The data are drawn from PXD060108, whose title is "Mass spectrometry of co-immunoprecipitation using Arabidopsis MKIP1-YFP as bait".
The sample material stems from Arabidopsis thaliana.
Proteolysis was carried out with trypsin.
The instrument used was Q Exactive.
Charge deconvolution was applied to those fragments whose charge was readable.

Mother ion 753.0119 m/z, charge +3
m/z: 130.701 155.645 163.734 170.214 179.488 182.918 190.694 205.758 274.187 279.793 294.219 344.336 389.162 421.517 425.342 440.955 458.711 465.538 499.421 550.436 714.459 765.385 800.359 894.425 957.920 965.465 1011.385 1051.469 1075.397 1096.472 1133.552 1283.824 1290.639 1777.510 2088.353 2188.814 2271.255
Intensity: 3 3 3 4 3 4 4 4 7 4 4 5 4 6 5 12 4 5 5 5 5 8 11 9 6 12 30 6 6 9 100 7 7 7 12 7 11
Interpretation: VGSVDAEEDSIPAAESQFEVR, carrying a sodium ion in place of a proton (+21.982 Da) at an undetermined site
Probability: 0.40
Precursor neutral mass: 2256.014 Da
Ions assigned: 274.187 is y2 | 765.385 is y6 | 800.359 is y14++ | 894.425 is y7 | 957.920 is y17++ | 965.465 is y8 | 1011.385 is b10 | 1133.552 is y10